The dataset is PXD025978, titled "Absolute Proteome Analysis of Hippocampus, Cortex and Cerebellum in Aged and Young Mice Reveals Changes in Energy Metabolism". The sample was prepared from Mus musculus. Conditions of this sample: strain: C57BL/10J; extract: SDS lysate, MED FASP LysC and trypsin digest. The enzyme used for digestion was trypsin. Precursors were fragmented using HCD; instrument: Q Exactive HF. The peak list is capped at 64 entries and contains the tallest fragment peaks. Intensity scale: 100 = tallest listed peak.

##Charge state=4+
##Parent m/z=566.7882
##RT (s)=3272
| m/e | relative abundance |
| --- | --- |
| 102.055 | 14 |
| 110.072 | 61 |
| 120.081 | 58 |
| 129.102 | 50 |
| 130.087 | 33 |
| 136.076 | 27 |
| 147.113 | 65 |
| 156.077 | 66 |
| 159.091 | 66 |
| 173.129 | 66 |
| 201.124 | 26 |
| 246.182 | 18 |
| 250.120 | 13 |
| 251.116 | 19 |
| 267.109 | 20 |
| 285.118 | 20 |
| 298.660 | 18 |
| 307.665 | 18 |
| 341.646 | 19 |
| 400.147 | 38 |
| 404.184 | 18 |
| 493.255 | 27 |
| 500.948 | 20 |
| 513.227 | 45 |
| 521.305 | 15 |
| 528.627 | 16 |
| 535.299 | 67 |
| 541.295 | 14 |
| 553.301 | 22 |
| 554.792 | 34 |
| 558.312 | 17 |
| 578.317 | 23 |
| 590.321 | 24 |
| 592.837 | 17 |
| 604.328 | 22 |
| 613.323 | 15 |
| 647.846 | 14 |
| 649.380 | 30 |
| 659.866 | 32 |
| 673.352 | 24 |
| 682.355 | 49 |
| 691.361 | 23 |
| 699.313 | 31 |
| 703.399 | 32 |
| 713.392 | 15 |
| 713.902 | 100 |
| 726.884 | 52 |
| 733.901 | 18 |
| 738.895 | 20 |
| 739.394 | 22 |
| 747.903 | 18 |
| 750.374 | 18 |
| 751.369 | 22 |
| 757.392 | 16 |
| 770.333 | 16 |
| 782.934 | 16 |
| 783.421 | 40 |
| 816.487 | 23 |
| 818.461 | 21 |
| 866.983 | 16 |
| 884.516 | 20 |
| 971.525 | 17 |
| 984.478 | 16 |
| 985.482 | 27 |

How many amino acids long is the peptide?
Number of residues: 19.

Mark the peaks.
156.077 is y(1), 285.118 is y(2), 400.147 is y(3), 513.227 is y(4), 699.313 is y(5), 971.525 is b(8), 554.792 is b(9)(2+), 604.328 is b(10)(2+), 647.846 is b(11)(2+), 691.361 is b(12)(2+), 747.903 is b(13)(2+), 783.421 is b(14)(2+), 267.109 is y(2)-H2O, 682.355 is b(12)-H2O(2+), 738.895 is b(13)-H2O(2+), 739.394 is b(13)-NH3(2+), 102.055 is E immonium, 110.072 is H immonium, 159.091 is W immonium

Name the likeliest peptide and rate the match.
  IQDAHRLHHVSSLAWLDEH - 99%

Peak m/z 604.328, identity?
Ion: b(10)(2+). m/z: 604.328. Corresponds to the first 10 residues (IQDAHRLHHV), charge 2+.

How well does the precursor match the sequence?
The calculated value is m/z 566.7884, and the resulting error is -0.4 ppm.

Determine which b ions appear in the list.
b8, b9, b10, b11, b12, b13 and b14.